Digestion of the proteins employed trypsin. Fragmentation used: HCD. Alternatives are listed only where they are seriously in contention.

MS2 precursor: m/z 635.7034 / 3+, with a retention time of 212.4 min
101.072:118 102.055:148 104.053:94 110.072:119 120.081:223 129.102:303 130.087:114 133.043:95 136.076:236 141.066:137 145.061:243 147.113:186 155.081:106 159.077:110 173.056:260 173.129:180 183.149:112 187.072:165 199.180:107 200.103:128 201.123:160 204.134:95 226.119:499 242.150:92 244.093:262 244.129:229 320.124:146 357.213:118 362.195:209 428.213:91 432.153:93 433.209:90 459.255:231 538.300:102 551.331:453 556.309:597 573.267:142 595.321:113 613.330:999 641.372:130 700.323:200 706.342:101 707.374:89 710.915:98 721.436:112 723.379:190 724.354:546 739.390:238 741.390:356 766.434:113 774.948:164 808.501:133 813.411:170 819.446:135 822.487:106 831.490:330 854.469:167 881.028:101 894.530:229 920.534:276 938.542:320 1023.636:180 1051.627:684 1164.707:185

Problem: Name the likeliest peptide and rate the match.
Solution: [+43.0058]-TVLQRPLSLIQGPPGTGK [0.99]

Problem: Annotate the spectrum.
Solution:
613.33 y7
1051.63 b9
556.31 y6
226.12 b2-H2O
741.39 y8
831.49 y16²⁺
938.54 b8
129.10 y1-H2O
920.53 b8-H2O
145.06 b1
459.26 y5
244.13 b2
362.20 y8-H2O²⁺
723.38 y8-H2O
147.11 y1
1164.71 b10
173.13 internal LS-CO
1023.64 a9
854.47 y9
774.95 y15²⁺
201.12 internal LS
141.07 internal GT-H2O
641.37 b5
101.07 imm(Q)
357.21 b3
130.09 y1-NH3
595.32 y7-H2O
766.43 y15-NH3²⁺
159.08 internal GT
155.08 internal GP
822.49 y16-H2O²⁺
538.30 y6-H2O
881.03 y17²⁺
710.92 y14²⁺
204.13 y2
242.15 internal LQ

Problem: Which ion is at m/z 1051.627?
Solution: m/z 1051.627 represents b9, namely the first 9 residues (TVLQRPLSL), charge 1+.

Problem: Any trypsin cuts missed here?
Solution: No, none.

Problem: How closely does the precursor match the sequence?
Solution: From the calculated m/z, 635.7021, an error of +2.1 ppm follows.

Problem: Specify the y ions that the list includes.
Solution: y1, y2, y5, y6, y7, y8, y9, y14, y15, y16 and y17.